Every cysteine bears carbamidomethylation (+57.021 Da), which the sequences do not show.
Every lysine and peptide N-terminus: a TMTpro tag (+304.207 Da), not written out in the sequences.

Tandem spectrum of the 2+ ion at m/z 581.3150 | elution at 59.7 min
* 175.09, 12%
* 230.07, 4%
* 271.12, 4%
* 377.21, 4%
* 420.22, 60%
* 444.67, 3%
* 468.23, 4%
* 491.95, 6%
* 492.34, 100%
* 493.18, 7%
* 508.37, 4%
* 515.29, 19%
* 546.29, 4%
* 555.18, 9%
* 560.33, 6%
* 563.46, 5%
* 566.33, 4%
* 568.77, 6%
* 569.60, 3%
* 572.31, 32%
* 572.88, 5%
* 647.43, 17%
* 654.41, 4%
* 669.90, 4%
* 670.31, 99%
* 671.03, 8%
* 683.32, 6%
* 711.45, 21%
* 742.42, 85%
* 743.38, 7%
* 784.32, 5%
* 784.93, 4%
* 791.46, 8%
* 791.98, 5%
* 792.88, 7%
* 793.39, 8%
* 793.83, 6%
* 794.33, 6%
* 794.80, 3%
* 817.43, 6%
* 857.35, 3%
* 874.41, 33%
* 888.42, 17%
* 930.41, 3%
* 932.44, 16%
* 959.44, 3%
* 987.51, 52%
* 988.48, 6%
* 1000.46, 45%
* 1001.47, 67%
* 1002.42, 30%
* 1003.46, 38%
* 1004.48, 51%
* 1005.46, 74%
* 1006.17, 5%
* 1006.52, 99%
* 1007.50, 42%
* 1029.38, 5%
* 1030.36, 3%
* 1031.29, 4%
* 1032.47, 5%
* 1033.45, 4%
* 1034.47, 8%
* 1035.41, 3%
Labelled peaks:
175.09,y1
508.37,y4
742.42,y6
420.22,b1
654.41,b3
711.45,b4
874.41,b5
987.51,b6
271.12,y2-NH3
555.18,a2
683.32,a4
572.31,prec-H2O²⁺
743.38,y6 M+1
988.48,b6 M+1
Proposed sequence: DYAGYLR
Confidence in the match: fairly confident, 90%
Chemical formula: C47[13C]7H81N11[15N]2O15
Theoretical neutral mass: 1160.6151 Da
Precursor mass error: +0.3 ppm
Share of listed intensity explained: 27%
Protein: Penicillin amidase family protein (KY5_0496c, A0A291Q1Z8)
Observed mass: 1160.615 Da

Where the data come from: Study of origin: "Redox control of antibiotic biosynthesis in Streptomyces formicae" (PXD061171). The biological material was derived from Streptomyces formicae. Digested with trypsin. MS instrument: Orbitrap Eclipse | fragmentation: CID. Low-resolution MS/MS; allow 0.5 m/z on fragment masses.